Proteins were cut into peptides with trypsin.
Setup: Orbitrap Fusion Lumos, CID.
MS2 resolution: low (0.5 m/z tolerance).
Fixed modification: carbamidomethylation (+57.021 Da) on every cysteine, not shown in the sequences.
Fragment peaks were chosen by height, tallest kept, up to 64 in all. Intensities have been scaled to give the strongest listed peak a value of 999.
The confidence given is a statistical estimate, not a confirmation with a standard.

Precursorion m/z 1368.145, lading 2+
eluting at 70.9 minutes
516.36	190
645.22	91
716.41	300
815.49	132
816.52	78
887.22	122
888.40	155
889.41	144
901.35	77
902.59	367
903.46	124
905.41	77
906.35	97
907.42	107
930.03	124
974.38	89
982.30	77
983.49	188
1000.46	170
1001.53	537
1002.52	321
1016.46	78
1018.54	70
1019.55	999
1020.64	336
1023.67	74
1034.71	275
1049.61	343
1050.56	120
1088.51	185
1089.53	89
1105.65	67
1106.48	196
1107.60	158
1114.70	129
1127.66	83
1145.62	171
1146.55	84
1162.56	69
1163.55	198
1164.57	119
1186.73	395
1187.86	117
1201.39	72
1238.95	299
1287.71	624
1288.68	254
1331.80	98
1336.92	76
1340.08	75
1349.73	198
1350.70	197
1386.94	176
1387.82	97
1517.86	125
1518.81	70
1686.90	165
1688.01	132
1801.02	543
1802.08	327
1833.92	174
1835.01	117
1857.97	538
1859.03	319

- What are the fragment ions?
  y5 at 516.36; y7 +AE at 716.41; y8 +V at 815.49; y9 +S at 902.59; y10 +F at 1049.61; y11 +H at 1186.73; y12 +T at 1287.71; y13 +V at 1386.94; y14 +M at 1517.86; y16 +PW at 1801.02; y16^2+ at 901.35; y17 +G at 1857.97; y19^2+ +PL at 1034.71; y20^2+ +C at 1114.70; y22^2+ +TF at 1238.95; b12 at 1349.73; b16 at 1833.92; y20-H2O^2+ at 1105.65; a9 at 907.42; b15 or y15-NH3 at 1686.90; y8 iso1 at 816.52; y9 iso1 at 903.46; y10 iso1 at 1050.56; y11 iso1 at 1187.86; y12 iso1 at 1288.68; b12 iso1 at 1350.70; y13 iso1 at 1387.82; y14 iso1 at 1518.81; y16 iso1 at 1802.08; b16 iso1 at 1835.01; y17 iso1 at 1859.03

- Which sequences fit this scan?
    GSDTFCPLGPWMVTHFSVAEAGNVR [99%]

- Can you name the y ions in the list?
  y5, y7, y8, y9, y10, y11, y12, y13, y14, y16, y17, y19, y20 and y22.

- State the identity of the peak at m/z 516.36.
  The peak at m/z 516.36 is y5: the last 5 residues (AGNVR), charge 1+.

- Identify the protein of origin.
  2-hydroxyhepta-2,4-diene-1,7-dioate isomerase (H641_02419, U1GI36), residues 187 to 211.